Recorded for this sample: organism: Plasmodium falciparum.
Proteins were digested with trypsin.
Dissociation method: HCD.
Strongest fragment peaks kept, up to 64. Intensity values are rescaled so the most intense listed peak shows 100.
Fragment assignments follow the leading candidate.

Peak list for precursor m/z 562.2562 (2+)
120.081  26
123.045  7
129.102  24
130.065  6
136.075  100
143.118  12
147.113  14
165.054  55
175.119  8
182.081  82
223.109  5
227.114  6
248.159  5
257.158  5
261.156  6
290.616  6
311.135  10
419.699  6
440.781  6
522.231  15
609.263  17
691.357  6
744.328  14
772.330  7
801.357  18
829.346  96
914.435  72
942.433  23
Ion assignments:
imm Y: 136.08
y1+: 182.08
b2-NH3+: 227.11
b4+: 522.23
b5+: 609.26
a6+: 744.33
b6+: 772.33
a7+: 801.36
b7+: 829.35
a8+: 914.44
b8+: 942.43
Suggested sequence: SRYDSYGLY - high, 99%
Molecular formula: C51H70N12O17
Matched intensity: 69%
Backbone bonds with an ion: 5 of 8
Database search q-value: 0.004
Precursor neutral mass: 1122.498 Da